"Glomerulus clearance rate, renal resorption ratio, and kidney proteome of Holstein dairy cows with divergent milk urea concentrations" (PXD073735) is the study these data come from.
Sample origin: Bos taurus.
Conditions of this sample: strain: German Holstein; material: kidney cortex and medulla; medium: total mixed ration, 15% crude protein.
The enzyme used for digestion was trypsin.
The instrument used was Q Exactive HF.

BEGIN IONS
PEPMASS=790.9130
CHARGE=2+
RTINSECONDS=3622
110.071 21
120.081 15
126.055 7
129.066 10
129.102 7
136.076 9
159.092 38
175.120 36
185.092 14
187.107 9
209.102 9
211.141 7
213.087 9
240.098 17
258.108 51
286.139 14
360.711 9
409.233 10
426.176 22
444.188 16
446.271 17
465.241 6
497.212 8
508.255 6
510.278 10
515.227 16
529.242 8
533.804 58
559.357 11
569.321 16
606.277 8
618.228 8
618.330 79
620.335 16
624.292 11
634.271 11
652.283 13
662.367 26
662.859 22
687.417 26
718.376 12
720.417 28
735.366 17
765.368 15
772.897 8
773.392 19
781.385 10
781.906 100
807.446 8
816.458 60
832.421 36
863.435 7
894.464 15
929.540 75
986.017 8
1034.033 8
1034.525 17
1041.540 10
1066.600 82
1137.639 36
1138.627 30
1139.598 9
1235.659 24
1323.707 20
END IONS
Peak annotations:
| m/z | ion |
|---|---|
| 175.12 | y(1) |
| 446.27 | y(4) |
| 559.36 | y(5) |
| 687.42 | y(6) |
| 816.46 | y(7) |
| 929.54 | y(8) |
| 1066.60 | y(9) |
| 533.80 | y(9)²⁺ |
| 1137.64 | y(10) |
| 569.32 | y(10)²⁺ |
| 1323.71 | y(11) |
| 662.37 | y(11)²⁺ |
| 258.11 | b(2) |
| 444.19 | b(3) |
| 515.23 | b(4) |
| 652.28 | b(5) |
| 765.37 | b(6) |
| 240.10 | b(2)-H2O |
| 426.18 | b(3)-H2O |
| 497.21 | b(4)-H2O |
| 634.27 | b(5)-H2O |
| 624.29 | a(5) |
| 781.91 | parent-H2O²⁺ |
| 209.10 | internal AH |
| 508.26 | internal HLEQ |
| 110.07 | Imm-H |
| 159.09 | Imm-W |
Top candidate: EQWAHLEQLSAIR, probability 99%
Modified residues: none; Elemental formula: C70H109N21O21; Precursor error: +0.5 ppm; Explained intensity: 60%; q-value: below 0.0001; Protein: Spectrin beta chain (SPTBN1, A0A3Q1MXU7); Location: 724-736; Species: Bos taurus